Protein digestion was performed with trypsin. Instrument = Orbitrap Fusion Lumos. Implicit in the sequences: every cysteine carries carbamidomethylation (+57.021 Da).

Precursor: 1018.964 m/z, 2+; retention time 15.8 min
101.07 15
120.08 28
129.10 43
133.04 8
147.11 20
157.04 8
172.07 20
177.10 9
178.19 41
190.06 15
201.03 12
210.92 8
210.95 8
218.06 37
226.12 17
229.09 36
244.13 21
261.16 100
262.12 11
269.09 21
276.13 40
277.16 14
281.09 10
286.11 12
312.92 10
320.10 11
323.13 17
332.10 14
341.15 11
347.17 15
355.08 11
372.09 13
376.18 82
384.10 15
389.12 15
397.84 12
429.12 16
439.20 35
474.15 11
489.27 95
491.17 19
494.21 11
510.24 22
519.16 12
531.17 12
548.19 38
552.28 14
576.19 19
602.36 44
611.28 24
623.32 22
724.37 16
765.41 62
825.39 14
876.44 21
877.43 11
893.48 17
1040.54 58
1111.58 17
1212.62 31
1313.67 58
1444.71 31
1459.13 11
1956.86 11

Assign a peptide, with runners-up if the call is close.
GCNGGFMTTAFQYIIDNK
Probability correct: 0.99

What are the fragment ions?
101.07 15 imm. Q
120.08 28 imm. F
129.10 43 y1-18
133.04 8 imm. C(cam)
147.11 20 y1
157.04 8 ?
172.07 20 int. NG
177.10 9 ?
178.19 41 ?
190.06 15 a2
201.03 12 ?
210.92 8 ?
210.95 8 ?
218.06 37 b2
226.12 17 ?
229.09 36 int. NGG
244.13 21 y2-17
261.16 100 y2
262.12 11 int. GGF
269.09 21 ?
276.13 40 int. FQ
277.16 14 int. YI
281.09 10 ?
286.11 12 ?
312.92 10 ?
320.10 11 ?
323.13 17 ?
332.10 14 b3
341.15 11 ?
347.17 15 int. AFQ
355.08 11 ?
372.09 13 b4-17
376.18 82 y3
384.10 15 ?
389.12 15 b4
397.84 12 ?
429.12 16 b5-17
439.20 35 int. FQY
474.15 11 ?
489.27 95 y4
491.17 19 ?
494.21 11 ?
510.24 22 int. AFQY
519.16 12 ?
531.17 12 ?
548.19 38 ?
552.28 14 int. FQYI
576.19 19 b6-17
602.36 44 y5
611.28 24 ?
623.32 22 ?
724.37 16 ?
765.41 62 y6
825.39 14 ?
876.44 21 y7-17
877.43 11 ?
893.48 17 y7
1040.54 58 y8
1111.58 17 y9
1212.62 31 y10
1313.67 58 y11
1444.71 31 y12
1459.13 11 ?
1956.86 11 ?